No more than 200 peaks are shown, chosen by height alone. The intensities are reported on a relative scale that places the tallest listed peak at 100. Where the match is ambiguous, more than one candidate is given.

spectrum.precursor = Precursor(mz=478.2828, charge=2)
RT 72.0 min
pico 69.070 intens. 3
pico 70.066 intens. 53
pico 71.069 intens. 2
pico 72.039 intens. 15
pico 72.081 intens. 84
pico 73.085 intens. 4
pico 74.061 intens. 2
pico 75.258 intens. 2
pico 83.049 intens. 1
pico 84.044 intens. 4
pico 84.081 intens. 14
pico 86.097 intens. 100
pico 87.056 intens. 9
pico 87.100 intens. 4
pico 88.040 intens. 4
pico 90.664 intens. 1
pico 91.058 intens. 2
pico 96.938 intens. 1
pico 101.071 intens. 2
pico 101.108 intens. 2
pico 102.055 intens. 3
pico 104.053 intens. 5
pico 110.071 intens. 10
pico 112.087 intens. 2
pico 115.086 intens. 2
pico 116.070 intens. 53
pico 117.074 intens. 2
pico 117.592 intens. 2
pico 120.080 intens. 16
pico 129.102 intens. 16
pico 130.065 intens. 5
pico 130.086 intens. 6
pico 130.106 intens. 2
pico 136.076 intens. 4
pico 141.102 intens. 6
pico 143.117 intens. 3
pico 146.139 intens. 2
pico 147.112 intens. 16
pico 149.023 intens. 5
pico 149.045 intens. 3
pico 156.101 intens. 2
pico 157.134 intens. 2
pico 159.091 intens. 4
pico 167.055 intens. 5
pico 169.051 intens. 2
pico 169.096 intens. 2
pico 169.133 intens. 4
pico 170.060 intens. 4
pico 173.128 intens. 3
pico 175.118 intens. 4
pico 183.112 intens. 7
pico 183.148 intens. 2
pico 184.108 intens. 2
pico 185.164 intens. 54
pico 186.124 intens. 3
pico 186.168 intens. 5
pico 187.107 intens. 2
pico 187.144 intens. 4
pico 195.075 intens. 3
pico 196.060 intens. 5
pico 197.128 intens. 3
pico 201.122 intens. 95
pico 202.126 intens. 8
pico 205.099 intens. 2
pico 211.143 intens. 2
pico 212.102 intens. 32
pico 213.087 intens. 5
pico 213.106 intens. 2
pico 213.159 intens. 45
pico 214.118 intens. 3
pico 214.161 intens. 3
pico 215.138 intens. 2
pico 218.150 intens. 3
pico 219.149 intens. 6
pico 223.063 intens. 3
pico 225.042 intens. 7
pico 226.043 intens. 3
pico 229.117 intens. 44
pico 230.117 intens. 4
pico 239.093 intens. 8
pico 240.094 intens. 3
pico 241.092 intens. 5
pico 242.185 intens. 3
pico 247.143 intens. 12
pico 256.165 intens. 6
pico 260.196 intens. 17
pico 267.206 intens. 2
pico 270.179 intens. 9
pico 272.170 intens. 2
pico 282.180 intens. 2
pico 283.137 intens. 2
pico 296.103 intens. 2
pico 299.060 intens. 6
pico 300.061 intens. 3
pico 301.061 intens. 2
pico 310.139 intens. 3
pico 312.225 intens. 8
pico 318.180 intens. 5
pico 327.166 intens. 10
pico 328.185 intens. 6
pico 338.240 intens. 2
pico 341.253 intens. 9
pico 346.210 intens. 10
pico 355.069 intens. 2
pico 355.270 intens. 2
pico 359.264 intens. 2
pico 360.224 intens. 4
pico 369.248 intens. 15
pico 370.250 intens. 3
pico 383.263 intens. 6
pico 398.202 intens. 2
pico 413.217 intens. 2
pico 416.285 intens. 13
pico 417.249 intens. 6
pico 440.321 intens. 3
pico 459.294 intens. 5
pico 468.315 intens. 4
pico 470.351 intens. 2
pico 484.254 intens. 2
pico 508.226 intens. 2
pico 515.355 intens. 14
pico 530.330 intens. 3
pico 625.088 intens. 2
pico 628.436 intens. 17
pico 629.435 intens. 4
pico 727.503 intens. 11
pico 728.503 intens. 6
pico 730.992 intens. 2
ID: VLVFVAPNP
How sure: very strong, 99%
Also possible: none close
Modified residues: none; Formula: C47H74N10O11; Intensity explained: 49%; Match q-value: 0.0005; Source protein: Cupin type-2 domain-containing protein (NITMOv2_3236, A0A0K2GFA1); Position in protein: 97-105; Taxon: Nitrospira moscoviensis; Measured neutral mass: 954.551 Da; Order taken from the database: V1-L2
Peaks accounted for:
86.097  imm L/I
72.081  imm V
185.164  a2
70.066  imm P
116.070  y1
213.159  b2
212.102  y2-18
120.080  imm F
247.143  int. VF
327.166  y3
346.210  int. VFV
87.056  imm N
312.225  b3
417.249  int. VFVA
219.149  int. VF-28
141.102  int. AP-28
459.294  b4
318.180  int. FVA
186.168  a2 iso1
213.087  y2-17
230.117  y2
87.100  imm L/I iso1
73.085  imm V iso1
360.224  int. LVF
214.161  b2 iso1
310.139  y3-17
283.137  int. APN
398.202  y4
169.096  int. AP
117.074  y1 iso1
71.069  imm P iso1
213.106  y2-18 iso1
Likely co-fragmented peptide: DLVLVGVLK [z=2] - y1 147.112, b2 229.117, y2 260.196, b3 328.185, y3 359.264, y4 416.285, y5 515.355, y6 628.436, y7 727.503

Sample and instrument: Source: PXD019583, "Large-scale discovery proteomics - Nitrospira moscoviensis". Sample: Nitrospira moscoviensis. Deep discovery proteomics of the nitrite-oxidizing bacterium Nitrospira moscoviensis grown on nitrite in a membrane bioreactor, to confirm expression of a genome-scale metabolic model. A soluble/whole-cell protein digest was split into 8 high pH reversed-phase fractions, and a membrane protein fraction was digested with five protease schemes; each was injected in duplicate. Sample details: run type: fraction series; strain: M-1; genome: NZ_CP011801.1; material: cells; medium: NOB mineral salts medium with nitrite; setting: membrane bioreactor, steady state; extract: soluble protein fraction, high pH reversed-phase fractionated; fraction: high pH fraction 6. Enzyme used for proteolysis: trypsin. The experiment used Q Exactive as its mass spectrometer.